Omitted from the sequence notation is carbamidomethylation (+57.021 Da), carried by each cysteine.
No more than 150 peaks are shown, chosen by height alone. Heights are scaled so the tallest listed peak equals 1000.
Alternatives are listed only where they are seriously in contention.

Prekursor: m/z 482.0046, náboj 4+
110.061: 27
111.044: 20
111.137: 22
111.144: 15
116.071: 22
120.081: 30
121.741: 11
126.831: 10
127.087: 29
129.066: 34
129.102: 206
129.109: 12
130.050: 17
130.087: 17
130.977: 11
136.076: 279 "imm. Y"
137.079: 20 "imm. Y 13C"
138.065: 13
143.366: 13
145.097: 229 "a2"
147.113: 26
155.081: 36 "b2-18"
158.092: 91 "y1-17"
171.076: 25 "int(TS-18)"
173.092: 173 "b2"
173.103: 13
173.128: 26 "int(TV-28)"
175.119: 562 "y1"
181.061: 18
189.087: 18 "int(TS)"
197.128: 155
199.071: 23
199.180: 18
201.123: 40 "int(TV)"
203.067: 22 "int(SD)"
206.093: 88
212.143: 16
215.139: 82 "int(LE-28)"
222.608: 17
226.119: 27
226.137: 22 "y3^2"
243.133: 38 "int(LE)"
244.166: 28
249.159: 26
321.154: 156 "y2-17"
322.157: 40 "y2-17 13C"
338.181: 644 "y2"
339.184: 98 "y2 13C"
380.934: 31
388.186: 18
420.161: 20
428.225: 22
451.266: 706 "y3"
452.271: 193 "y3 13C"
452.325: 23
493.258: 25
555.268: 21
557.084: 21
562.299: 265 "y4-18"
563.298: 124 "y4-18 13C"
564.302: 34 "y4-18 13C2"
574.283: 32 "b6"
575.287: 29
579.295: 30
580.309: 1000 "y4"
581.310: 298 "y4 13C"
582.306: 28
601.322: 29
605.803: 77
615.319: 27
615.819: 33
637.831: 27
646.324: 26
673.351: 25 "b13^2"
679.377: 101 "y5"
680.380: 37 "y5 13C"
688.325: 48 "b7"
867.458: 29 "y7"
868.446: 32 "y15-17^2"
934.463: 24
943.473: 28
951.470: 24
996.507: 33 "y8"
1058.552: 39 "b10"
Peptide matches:
1. ATSDKANKLESTVEIYR (prob. 0.99)
PTMs: none
Chemical formula: C82H137N23O30
Explained intensity: 79%
From protein: Protein Hook homolog 1 (HOOK1, Q9UJC3)
Taxon: Homo sapiens
Observed mass: 1923.989 Da
Residues whose order the peaks leave open: A1-T2, S3-A6, K8-L9, S11-T12

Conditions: Organism: Homo sapiens. The protein sample was treated with trypsin for digestion. The method of fragmentation was HCD.